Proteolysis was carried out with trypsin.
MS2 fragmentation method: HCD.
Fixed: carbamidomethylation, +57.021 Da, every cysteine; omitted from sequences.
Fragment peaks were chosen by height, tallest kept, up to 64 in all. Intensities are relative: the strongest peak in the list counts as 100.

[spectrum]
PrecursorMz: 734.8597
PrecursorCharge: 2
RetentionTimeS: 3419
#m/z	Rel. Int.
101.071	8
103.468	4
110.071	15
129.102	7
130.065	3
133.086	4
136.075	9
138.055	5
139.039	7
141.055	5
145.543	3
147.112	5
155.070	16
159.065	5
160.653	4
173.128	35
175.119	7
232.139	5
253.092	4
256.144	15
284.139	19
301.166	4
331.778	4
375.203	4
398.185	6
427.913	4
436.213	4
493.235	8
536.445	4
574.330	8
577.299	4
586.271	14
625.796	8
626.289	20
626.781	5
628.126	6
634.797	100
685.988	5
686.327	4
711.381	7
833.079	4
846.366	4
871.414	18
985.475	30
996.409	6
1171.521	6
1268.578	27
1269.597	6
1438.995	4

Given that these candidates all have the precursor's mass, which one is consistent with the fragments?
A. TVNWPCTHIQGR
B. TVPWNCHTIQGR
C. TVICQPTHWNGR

Final answer: B, TVPWNCHTIQGR. The matched b and y ions number 7 for A, 12 for B and 4 for C.

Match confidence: confident, 99%
Fragment assignments: 101.07 -> imm Q, 110.07 -> imm H, 173.13 -> a2, 175.12 -> y1, 232.14 -> y2, 256.14 -> internal PW-CO, 284.14 -> internal PW, 436.21 -> y7++, 493.24 -> y8++, 574.33 -> y5, 586.27 -> y9++, 625.80 -> y10-H2O++, 626.29 -> y10-NH3++, 634.80 -> y10++, 711.38 -> y6, 871.41 -> y7, 985.48 -> y8, 1171.52 -> y9, 1268.58 -> y10